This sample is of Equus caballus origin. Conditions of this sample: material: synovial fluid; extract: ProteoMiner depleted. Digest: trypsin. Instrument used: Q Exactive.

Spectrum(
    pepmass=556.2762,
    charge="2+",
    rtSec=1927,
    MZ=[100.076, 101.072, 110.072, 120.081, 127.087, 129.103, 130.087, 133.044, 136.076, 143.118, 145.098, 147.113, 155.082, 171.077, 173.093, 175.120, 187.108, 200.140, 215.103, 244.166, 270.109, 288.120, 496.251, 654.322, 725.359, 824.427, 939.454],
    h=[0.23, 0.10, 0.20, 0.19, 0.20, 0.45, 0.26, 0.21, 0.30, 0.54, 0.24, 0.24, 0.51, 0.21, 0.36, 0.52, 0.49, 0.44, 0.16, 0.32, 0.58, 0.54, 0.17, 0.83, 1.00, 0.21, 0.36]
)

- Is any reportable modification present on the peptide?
  Modifications to report: none.

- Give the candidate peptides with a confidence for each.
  {"ATDVASASSFR": "99%"}

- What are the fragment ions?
  imm F 120.081 | a2 145.098 | b2-H2O 155.082 | b2 173.093 | y1 175.120 | int DV-CO 187.108 | int DV 215.103 | b3-H2O 270.109 | b3 288.120 | y4 496.251 | y6 654.322 | y7 725.359 | y8 824.427 | y9 939.454

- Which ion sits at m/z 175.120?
  mz=175.120; ion=y1; description=the last residue (R), charge 1+

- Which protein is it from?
  Aminopeptidase B (RNPEP, F6Y2D5), residues 68 to 78.